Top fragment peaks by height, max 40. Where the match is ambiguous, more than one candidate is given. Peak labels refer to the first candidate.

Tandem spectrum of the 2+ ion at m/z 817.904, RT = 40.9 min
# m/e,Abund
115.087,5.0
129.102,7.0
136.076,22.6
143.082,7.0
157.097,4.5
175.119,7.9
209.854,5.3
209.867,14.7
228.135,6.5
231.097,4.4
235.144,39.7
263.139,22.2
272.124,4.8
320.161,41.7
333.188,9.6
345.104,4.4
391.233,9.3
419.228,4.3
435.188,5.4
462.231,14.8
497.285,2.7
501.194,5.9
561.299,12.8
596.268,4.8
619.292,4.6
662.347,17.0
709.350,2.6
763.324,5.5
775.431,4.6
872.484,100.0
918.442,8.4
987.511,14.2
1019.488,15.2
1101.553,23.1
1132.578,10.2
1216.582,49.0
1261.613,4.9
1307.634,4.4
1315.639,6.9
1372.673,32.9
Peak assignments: 175.12 is y1, 333.19 is y3, 462.23 is y4, 561.30 is y5, 662.35 is y6, 775.43 is y7, 872.48 is y8, 987.51 is y9, 1101.55 is y10, 1216.58 is y11, 1315.64 is y12, 1372.67 is y13, 263.14 is b2, 320.16 is b3, 419.23 is b4, 763.32 is b7, 235.14 is a2, 391.23 is a4, 129.10 is internal GV-CO, 157.10 is internal GV, 345.10 is internal DND, 435.19 is internal YGVD, 136.08 is imm Y
Peptide candidates:
#1 VYGVDNDPLTVESAR	confident
Cleavages seen: 12 of 14
Protein: Ribosomal protein L11 methyltransferase (prmA, P73820)
Location: 182-196
Species: Synechocystis sp.
Measured neutral mass: 1633.793 Da
Order taken from the database: V1-Y2, S13-A14
Probably mixed in: AAETELTVAEDLDEK, charge 2, m/z 817.39; its peaks: 143.08 is b2, 272.12 is b3, 619.29 is y5, 918.44 is y8, 1019.49 is y9, 1132.58 is y10, 1261.61 is y11

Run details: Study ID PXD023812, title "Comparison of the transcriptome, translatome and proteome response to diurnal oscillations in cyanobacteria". The sample was sourced from Synechocystis sp. PCC 6803 substr. GT-I. Sample conditions: strain: PCC 6803 substrain GT-I; material: cells; medium: BG-11; setting: turbidostat photobioreactor, artificial day-night light regime, 7% CO2. The peptides result from digestion with trypsin. Setup: Q Exactive HF, HCD.